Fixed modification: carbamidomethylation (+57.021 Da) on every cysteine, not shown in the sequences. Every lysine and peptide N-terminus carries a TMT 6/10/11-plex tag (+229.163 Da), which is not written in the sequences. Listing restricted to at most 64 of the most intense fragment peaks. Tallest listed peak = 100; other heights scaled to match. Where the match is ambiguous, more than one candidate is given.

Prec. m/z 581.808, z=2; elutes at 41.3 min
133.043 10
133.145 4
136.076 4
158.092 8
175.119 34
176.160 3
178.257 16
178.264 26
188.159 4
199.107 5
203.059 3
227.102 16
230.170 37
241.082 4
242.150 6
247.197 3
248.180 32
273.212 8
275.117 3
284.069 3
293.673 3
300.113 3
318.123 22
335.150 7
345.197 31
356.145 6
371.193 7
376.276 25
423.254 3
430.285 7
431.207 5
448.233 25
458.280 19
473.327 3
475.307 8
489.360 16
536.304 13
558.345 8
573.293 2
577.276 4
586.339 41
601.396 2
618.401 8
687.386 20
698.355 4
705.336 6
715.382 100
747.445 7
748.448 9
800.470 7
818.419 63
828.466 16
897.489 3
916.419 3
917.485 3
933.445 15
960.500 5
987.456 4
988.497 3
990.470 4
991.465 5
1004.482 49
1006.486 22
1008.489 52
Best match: DLQEICR [99%]
Chemical formula: C45[13C]4H84N13[15N]O16S | Theoretical neutral mass: 1161.6015 Da | Explained intensity: 55% | Cleavages seen: 6 of 6 | Protein's organism: Cricetulus griseus | Order not fixed by the main ion series: none
Peaks accounted for: imm. C(cam) (133.043); y1-NH3 (158.092); y1 (175.119); cleaved tag (230.170); int(LQ) (242.150); y2-NH3 (318.123); y2 (335.150); b1 (345.197); int(LQE) (371.193); a2 (430.285); y3-NH3 (431.207); y3 (448.233); b2 (458.280); a3 (558.345); precursor-NH3²⁺ (573.293); y4 (577.276); b3 (586.339); a4 (687.386); b4-NH3 (698.355); y5 (705.336); b4 (715.382); a5 (800.470); y6 (818.419); b5 (828.466); a6 (960.500); b6 (988.497)

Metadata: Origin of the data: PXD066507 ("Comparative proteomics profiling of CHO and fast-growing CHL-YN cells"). The analysed material came from Cricetulus griseus. Conditions of this sample: tmt channels: CHO-K1-IgG cells, CHL-YN-IgG cells, lung tissue (triplicates); fraction: 23. Proteins were subjected to digestion with trypsin. Instrument used: Orbitrap Fusion Lumos. Fragmentation used: HCD.